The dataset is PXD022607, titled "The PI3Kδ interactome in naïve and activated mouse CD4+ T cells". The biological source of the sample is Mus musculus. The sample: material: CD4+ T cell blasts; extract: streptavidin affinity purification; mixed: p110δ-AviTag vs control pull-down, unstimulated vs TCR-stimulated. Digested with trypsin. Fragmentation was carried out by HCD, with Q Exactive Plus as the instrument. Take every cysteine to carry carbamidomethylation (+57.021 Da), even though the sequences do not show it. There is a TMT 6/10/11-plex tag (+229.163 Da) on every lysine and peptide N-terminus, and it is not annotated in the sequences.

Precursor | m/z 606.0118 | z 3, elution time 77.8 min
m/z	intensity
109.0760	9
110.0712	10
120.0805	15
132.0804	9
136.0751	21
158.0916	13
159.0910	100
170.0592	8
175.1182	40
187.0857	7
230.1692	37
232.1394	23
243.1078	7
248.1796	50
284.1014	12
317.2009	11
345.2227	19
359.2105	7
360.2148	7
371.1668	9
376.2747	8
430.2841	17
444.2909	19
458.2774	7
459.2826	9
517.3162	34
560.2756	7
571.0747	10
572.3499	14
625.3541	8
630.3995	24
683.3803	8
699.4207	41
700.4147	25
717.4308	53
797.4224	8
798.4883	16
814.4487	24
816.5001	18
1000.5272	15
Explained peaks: y1-NH3 (158.0916) | imm W (159.0910) | y1 (175.1182) | intact tag (230.1692) | y2 (232.1394) | int(NQ) (243.1078) | b1 (317.2009) | y3 (345.2227) | int(NQQ) (371.1668) | b2 (430.2841) | y4 (444.2909) | b3 (517.3162) | y5 (572.3499) | b4 (630.3995) | y6-NH3 (683.3803) | b5-H2O (699.4207) | b5 (717.4308) | y7-NH3 (797.4224) | b6-H2O (798.4883) | y7 (814.4487) | b6 (816.5001) | y8 (1000.5272)
Rank 1: SLSLSVWNQQVLGR
Posterior probability: 99%
Could also be: nothing close
Bonds covered: 12 of 13
From protein: Mediator of RNA polymerase II transcription subunit 14 (Med14, A2ABV5)
Neutral mass: 1815.014 Da
Order taken from the database: N8-Q9